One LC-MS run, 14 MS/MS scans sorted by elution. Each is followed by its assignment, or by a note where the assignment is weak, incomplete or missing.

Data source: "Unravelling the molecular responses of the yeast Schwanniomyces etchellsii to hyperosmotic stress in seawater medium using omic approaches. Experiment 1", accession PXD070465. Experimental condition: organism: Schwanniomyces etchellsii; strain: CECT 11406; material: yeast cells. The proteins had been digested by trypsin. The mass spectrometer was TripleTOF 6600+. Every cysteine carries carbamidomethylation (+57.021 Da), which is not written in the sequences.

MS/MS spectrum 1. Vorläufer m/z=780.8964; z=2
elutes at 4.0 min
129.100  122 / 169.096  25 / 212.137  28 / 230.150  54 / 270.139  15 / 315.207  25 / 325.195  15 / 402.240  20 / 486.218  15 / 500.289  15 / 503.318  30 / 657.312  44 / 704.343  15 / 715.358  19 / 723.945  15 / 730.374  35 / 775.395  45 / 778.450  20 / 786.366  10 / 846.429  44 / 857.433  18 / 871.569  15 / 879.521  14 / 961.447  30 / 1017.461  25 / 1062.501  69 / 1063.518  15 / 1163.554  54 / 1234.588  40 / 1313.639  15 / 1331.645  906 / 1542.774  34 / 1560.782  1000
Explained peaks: 315.207 y_3 +PAK, 402.240 y_4 +S, 775.395 y_9, 846.429 y_10 +A, 961.447 y_11 +D, 1062.501 y_12 +T, 1163.554 y_13 +T, 1234.588 y_14 +A, 1331.645 y_15 +P, 730.374 y_16²⁺ +K, 230.150 b_2 +TK, 715.358 b_7, 857.433 b_9 +AA, 129.100 y_1-H2O, 1313.639 y_15-H2O, 657.312 y_15-H2O²⁺, 212.137 b_2-H2O, 1560.782 prec, 169.096 internal PA, 486.218 internal PATTD
Matches:
* TKPATTDAAASSGSPAK (0.99)
Share of listed intensity explained: 92% | Cleavages seen: 11 of 16 | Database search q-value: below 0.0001 | Measured neutral mass: 1559.778 Da

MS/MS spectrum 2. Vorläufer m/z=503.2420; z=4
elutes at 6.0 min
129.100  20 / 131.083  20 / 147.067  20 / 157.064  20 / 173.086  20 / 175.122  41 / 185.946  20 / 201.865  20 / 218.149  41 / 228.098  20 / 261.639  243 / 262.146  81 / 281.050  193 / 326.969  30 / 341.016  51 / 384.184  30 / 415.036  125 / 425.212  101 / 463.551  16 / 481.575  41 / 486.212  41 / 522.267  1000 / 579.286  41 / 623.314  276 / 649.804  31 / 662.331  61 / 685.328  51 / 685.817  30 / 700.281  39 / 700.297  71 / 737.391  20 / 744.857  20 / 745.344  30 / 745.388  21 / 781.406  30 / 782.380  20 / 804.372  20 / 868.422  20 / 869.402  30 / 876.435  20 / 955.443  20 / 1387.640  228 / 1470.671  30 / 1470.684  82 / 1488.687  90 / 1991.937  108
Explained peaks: 175.122 y_1 +R, 262.146 y_2 +S, 522.267 y_4 +M[+15.9949]I, 261.639 y_4²⁺, 685.328 y_5 +Y, 1488.687 b_14, 744.857 b_14²⁺, 425.212 b_8-H2O²⁺, 1470.671 b_14-H2O
Matches:
* HINPYANGISGSNYM[+15.9949]ISR (0.60)
Measured neutral mass: 2008.939 Da

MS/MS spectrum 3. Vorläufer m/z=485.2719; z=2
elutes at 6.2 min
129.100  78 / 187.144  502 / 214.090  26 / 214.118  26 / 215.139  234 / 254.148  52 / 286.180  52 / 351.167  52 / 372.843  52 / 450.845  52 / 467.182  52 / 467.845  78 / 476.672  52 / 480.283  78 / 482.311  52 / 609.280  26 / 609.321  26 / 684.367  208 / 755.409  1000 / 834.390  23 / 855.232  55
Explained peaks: 482.311 y_4, 684.367 y_6 +SD, 755.409 y_7 +A, 215.139 b_2 +TI, 286.180 b_3 +A, 187.144 a_2
Matches:
* TIASDHVVK (0.90)
Share of listed intensity explained: 74% | Cleavages seen: 3 of 8 | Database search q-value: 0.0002 | Measured neutral mass: 968.529 Da

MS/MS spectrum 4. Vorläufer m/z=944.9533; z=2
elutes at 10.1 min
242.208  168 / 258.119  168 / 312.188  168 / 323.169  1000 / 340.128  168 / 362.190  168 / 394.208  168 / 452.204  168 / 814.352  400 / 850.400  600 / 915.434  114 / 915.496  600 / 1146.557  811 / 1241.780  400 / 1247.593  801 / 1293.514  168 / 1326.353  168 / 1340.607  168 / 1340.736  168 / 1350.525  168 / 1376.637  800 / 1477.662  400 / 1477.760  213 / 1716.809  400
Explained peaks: 1247.593 y_12, 1376.637 y_13 +E, 1716.809 y_17, 850.400 y_17-NH3²⁺, 323.169 b_4-H2O, 394.208 b_5-H2O
Matches:
* TAPAATETNEVNSNSGGIR (0.90)
Share of listed intensity explained: 44% | Cleavages seen: 3 of 18 | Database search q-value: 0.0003 | Measured neutral mass: 1887.892 Da

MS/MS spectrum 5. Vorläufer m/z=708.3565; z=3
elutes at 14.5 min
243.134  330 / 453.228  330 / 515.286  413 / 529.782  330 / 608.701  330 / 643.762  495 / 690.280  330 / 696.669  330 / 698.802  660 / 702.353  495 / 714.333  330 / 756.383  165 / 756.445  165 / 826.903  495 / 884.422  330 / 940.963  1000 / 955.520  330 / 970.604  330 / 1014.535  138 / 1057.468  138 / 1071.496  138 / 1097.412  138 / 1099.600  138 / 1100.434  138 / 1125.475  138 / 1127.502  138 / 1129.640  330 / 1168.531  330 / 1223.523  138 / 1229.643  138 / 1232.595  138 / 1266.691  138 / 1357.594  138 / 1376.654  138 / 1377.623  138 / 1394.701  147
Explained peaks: 1168.531 y_9, 826.903 y_13²⁺, 884.422 y_14²⁺ +D, 940.963 y_15²⁺ +L, 243.134 b_2 +EL, 955.520 b_8, 453.228 b_4-H2O, 1394.701 b_12-H2O, 702.353 prec-H2O³⁺
Matches:
* ELLDTNRINQSQYHTYK (0.90)
Share of listed intensity explained: 38% | Cleavages seen: 4 of 16 | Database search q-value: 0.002 | Measured neutral mass: 2122.048 Da

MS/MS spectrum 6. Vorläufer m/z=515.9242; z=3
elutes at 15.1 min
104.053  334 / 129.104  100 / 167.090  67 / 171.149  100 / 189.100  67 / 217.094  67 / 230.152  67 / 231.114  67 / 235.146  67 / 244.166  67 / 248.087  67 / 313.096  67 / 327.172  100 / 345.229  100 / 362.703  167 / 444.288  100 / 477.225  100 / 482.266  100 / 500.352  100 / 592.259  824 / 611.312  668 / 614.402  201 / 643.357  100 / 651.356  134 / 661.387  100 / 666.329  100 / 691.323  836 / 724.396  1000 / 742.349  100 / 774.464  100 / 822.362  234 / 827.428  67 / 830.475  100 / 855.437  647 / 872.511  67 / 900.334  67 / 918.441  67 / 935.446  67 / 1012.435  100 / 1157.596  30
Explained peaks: 248.087 y_2 +ND, 477.225 y_4 +TK, 592.259 y_5 +D, 691.323 y_6 +V, 822.362 y_7 +M, 935.446 y_8 +L, 482.266 b_4, 611.312 b_5 +E, 724.396 b_6 +L, 362.703 b_6²⁺, 855.437 b_7 +M, 231.114 internal MV, 104.053 imm M
Matches:
* LRDPELMVDTKND (0.99)
Share of listed intensity explained: 68% | Cleavages seen: 7 of 12 | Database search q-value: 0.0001 | Measured neutral mass: 1544.751 Da

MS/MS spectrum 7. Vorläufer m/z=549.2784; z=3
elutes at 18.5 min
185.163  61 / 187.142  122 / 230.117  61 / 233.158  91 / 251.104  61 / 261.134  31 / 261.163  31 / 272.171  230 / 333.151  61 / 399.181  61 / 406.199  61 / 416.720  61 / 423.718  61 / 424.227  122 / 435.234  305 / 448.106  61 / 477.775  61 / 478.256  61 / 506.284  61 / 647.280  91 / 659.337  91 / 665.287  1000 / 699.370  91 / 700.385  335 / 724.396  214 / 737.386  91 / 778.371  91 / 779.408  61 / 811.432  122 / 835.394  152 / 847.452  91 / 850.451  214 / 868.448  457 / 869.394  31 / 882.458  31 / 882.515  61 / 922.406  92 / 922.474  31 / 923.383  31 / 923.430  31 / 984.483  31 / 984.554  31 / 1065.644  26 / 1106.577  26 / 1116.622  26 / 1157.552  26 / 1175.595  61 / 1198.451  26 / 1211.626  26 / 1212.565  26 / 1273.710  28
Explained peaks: 272.171 y_2 +PR, 435.234 y_3 +Y, 665.287 y_5 +DD, 333.151 y_5²⁺, 778.371 y_6 +L, 835.394 y_7 +G, 724.396 b_7, 811.432 b_8 +S, 868.448 b_9 +G, 647.280 y_5-H2O, 187.142 a_2
Matches:
* TLTHSLASGLDDYPR (0.90)
Share of listed intensity explained: 53% | Cleavages seen: 6 of 14 | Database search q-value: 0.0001 | Measured neutral mass: 1644.813 Da

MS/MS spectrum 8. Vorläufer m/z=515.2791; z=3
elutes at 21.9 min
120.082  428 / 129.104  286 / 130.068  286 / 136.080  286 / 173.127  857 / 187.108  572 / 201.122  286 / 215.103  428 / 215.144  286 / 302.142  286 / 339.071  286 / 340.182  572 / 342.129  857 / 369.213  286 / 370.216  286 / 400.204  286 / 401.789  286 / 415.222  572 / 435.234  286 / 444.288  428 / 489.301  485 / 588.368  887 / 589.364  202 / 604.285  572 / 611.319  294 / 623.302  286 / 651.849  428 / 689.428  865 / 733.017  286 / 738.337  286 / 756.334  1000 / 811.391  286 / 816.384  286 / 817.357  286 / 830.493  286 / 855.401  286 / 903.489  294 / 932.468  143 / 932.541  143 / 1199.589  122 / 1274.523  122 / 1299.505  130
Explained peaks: 489.301 y_4, 588.368 y_5 +V, 689.428 y_6 +T, 215.103 b_2 +VD, 415.222 b_4 +SL, 756.334 b_7 +PED, 855.401 b_8 +V, 623.302 b_6-H2O, 738.337 b_7-H2O, 187.108 a_2, 340.182 internal LPE, 342.129 internal PED
Matches:
* VDSLPEDVTVTQLK (0.90)
Share of listed intensity explained: 44% | Cleavages seen: 6 of 13 | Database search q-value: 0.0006 | Measured neutral mass: 1542.815 Da

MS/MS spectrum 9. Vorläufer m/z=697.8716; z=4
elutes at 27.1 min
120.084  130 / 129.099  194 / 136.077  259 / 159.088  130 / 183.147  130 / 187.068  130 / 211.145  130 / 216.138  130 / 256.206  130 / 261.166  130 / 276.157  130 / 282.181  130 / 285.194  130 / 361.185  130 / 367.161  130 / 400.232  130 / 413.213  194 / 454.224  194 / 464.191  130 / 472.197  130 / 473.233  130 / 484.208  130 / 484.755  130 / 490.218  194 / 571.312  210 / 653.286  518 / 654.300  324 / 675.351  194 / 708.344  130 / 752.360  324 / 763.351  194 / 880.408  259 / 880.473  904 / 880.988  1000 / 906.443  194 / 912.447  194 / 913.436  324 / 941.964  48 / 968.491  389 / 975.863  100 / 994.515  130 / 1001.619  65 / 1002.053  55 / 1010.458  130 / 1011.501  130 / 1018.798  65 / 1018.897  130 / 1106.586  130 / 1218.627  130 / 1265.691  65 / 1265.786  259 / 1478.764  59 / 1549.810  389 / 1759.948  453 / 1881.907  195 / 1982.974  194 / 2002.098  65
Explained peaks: 276.157 y_2 +EK, 413.213 y_3 +H, 968.491 y_9, 1218.627 y_11 +IH, 1478.764 y_13 +LF, 1549.810 y_14 +A, 1759.948 y_16 +PI, 880.473 y_16²⁺, 1002.053 y_19²⁺ +SGV, 571.312 b_6, 912.447 b_10-H2O, 913.436 b_10-NH3, 1011.501 b_11-H2O, 994.515 b_20-NH3²⁺, 282.181 internal PIA, 120.084 imm F
Matches:
* VSVVGESQSGVPIALFIHPSGNSIHEK (0.90)
Share of listed intensity explained: 35% | Cleavages seen: 9 of 26 | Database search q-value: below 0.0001 | Measured neutral mass: 2787.457 Da

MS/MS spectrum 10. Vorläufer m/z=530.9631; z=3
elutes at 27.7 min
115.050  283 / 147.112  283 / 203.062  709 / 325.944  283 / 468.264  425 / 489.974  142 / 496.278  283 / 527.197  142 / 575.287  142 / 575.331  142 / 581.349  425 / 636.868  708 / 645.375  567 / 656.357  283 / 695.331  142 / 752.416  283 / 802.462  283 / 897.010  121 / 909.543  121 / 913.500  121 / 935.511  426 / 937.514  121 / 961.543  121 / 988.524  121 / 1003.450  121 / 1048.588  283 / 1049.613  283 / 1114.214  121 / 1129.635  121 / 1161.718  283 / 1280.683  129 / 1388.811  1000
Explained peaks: 147.112 y_1 +K, 935.511 y_8, 468.264 y_8²⁺, 1048.588 y_9 +I, 581.349 y_10²⁺ +L, 645.375 y_11²⁺ +Q, 1388.811 y_12 +V, 752.416 y_13²⁺ +D, 203.062 b_2 +SD, 656.357 b_6, 636.868 y_11-NH3²⁺
Matches:
* SDVQLILKDGDFLK (0.99)
Share of listed intensity explained: 60% | Cleavages seen: 7 of 13 | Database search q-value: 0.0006 | Measured neutral mass: 1589.867 Da

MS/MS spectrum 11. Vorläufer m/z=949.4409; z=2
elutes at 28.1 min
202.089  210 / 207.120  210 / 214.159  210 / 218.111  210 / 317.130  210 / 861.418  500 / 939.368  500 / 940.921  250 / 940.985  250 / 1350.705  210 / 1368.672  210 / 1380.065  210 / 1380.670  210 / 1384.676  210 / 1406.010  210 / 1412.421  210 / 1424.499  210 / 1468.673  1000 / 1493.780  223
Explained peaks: 939.368 y_7, 1468.673 y_12, 317.130 b_3 +QGM, 940.921 prec-NH3²⁺
Matches:
* QGMLPLTFANEQDYDR (0.60)
Measured neutral mass: 1896.867 Da

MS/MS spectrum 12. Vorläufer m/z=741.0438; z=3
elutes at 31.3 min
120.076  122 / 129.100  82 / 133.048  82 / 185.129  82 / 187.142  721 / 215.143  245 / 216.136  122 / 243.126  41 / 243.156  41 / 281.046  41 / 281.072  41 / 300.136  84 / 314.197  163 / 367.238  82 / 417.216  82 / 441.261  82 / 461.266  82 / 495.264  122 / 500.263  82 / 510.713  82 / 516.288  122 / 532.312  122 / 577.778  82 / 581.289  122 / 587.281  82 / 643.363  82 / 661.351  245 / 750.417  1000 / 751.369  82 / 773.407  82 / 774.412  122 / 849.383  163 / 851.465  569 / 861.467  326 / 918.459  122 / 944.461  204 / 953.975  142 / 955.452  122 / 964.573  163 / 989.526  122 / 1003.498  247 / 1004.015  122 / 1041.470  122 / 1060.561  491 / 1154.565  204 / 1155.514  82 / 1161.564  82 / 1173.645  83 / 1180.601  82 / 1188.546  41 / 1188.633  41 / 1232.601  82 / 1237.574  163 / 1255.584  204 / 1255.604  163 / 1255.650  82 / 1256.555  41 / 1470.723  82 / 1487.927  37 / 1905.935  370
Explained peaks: 461.266 y_4, 532.312 y_5 +A, 661.351 y_6 +E, 861.467 y_8 +SL, 989.526 y_9 +Q, 495.264 y_9²⁺, 1060.561 y_10 +A, 1173.645 y_11 +L, 587.281 b_6, 849.383 b_8 +FD, 1161.564 b_11 +QAL, 581.289 b_11²⁺, 1232.601 b_12 +A, 216.136 y_2-H2O, 1470.723 y_14-NH3
Matches:
* NKDTAGFDQALAQSLEALNSK (0.90)
Share of listed intensity explained: 25% | Cleavages seen: 9 of 20 | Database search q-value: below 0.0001 | Measured neutral mass: 2220.110 Da
Probably mixed in: TLVAMGTHDLDTLTPPFVYK [z=3] - 516.288 b_5, 750.417 y_6, 851.465 y_7, 1255.604 b_12, 1905.935 y_17

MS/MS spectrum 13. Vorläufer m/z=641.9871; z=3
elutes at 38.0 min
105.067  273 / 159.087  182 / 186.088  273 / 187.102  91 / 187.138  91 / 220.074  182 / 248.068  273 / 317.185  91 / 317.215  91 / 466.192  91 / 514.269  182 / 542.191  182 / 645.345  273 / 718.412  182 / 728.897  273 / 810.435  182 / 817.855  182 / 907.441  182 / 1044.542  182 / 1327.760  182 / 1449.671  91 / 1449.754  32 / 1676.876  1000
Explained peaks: 317.215 y_3 +LGK, 1327.760 y_12, 728.897 y_13²⁺ +E, 810.435 y_14²⁺ +Y, 1676.876 y_15 +G, 248.068 b_2 +SC, 514.269 y_9-NH3²⁺, 220.074 a_2
Matches:
* SCGYEGLIAEIERELGK (0.90)
Share of listed intensity explained: 50% | Cleavages seen: 5 of 16 | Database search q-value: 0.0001 | Measured neutral mass: 1922.939 Da

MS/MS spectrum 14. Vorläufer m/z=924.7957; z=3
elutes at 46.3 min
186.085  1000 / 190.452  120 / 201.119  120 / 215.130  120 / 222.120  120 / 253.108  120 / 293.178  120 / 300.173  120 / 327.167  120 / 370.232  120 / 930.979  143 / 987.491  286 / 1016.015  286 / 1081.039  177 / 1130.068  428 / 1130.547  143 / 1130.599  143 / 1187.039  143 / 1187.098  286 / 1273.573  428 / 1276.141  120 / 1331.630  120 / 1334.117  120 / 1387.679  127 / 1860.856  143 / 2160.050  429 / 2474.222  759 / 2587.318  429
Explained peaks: 987.491 y_17²⁺, 1016.015 y_18²⁺ +G, 2160.050 y_19 +E, 1130.068 y_20²⁺ +V, 1187.098 y_21²⁺ +N, 2474.222 y_22 +T, 2587.318 y_23 +L, 186.085 b_2 +GQ
Matches:
* GQLTNVEGLLTEMIDDLESDQPARK (0.90)
Share of listed intensity explained: 58% | Cleavages seen: 7 of 24 | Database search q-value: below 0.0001 | Measured neutral mass: 2771.365 Da